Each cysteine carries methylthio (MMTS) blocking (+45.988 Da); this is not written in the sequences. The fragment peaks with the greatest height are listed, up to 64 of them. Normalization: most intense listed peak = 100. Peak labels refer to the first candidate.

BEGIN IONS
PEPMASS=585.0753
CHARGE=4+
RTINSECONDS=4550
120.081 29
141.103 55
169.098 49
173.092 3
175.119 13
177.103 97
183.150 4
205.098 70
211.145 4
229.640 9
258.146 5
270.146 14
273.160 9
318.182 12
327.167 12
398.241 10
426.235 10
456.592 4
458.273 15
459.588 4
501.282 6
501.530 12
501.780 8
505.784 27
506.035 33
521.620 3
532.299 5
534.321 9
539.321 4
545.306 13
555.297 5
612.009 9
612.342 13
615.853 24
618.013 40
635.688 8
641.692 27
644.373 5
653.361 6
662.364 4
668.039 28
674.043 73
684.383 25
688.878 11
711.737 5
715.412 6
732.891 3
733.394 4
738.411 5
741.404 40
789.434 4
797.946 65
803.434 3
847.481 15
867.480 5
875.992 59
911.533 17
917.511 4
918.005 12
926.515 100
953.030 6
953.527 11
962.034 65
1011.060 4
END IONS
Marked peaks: 175.119 (y1+), 458.273 (y4+), 229.640 (y4++), 545.306 (y5+), 273.160 (y5++), 644.373 (y6+), 715.412 (y7+), 911.533 (y9+), 534.321 (y10++), 615.853 (y11++), 684.383 (y12++), 456.592 (y12+++), 741.404 (y13++), 797.946 (y14++), 532.299 (y14+++), 847.481 (y15++), 875.992 (y16++), 926.515 (y17++), 618.013 (y17+++), 962.034 (y18++), 641.692 (y18+++), 674.043 (y19+++), 505.784 (y19++++), 711.737 (y20+++), 205.098 (b2+), 318.182 (b3+), 732.891 (y13-NH3++), 789.434 (y14-NH3++), 867.480 (y16-NH3++), 917.511 (y17-H2O++), 918.005 (y17-NH3++), 953.030 (y18-H2O++), 803.434 (b15-NH3++), 177.103 (a2+), 141.103 (int. PA-CO), 169.098 (int. PA), 173.092 (int. AT), 183.150 (int. LP-CO), 211.145 (int. LP), 258.146 (int. TGV), 270.146 (int. PAT), 327.167 (int. PATG), 426.235 (int. PATGV), 539.321 (int. PATGVL), 120.081 (imm(F)), 506.035 (y19++++ iso1), 733.394 (y13-NH3++ iso1), 953.527 (y18-H2O++ iso1)
Candidate: GFLPATGVLNHYRPVAVSPSVR
Probability: 99%
Not ruled out: -
Modifications: none
Chemical formula: C107H169N31O28
Calculated monoisotopic mass: 2336.2753 Da
Error: -1.4 ppm
Backbone bonds with an ion: 17 of 21
Residues whose order the peaks leave open: G1-F2, P14-V15, P19-V21

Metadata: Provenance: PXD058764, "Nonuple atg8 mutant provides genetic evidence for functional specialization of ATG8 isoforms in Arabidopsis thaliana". Species of origin: Arabidopsis thaliana. Proteins were cut into peptides with trypsin. The spectra come from Orbitrap Exploris 480, and fragmentation was by HCD.